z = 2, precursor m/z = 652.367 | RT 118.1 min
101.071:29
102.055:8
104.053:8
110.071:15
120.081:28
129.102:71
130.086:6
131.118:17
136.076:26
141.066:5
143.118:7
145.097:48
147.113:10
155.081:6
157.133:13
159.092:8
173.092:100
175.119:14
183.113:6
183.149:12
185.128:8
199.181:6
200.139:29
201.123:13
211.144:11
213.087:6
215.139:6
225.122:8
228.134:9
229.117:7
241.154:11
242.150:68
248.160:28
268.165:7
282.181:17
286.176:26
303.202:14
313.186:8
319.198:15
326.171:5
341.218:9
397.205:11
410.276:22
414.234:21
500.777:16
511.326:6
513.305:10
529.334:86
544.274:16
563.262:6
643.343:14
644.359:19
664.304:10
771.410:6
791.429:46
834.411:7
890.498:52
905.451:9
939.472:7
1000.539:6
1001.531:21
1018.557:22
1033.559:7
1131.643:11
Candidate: TALQVFDPLAKT
Confidence: 0.99
Modifications: none
Elemental formula: C60H98N14O18
Theoretical neutral mass: 1302.7184 Da
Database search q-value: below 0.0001
Protein's organism: Homo sapiens
Measured neutral mass: 1302.719 Da
Residues whose order the peaks leave open: T1-A2, P8-L9, K11-T12
Ion assignments:
b2 173.092
y5 529.334
int. LQ 242.150
y8 890.498
a2 145.097
y7 791.429
Imm-Q 101.071
int. AK 200.139
y2 248.160
Imm-F 120.081
b3 286.176
y9 1018.557
int. PLAK 410.276
y9-NH3 1001.531
b4 414.234
y6 644.359
int. PLA 282.181
y9-H2O^2 500.777
y3 319.198
b6-NH3 643.343
int. AL-CO 157.133
int. PL-CO 183.149
b4-NH3 397.205
int. PL 211.144
y10 1131.643
b5 513.305
int. LQV 341.218
int. QV 228.134
int. ALQ 313.186
int. AL 185.128
y1-H2O 102.055
b3-H2O 268.165
y9-H2O 1000.539
b2-H2O 155.081
y5-H2O 511.326
int. DP 213.087
int. DPL 326.171
Probably mixed in: GVMISHSNIIAGITGMAER [z=3] - y1 175.119, y5 563.262, y6 664.304, y8 834.411, y9 905.451, b9 939.472

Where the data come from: The study covers Homo sapiens and Mus musculus. The digest was prepared with trypsin. Data acquired on Q Exactive.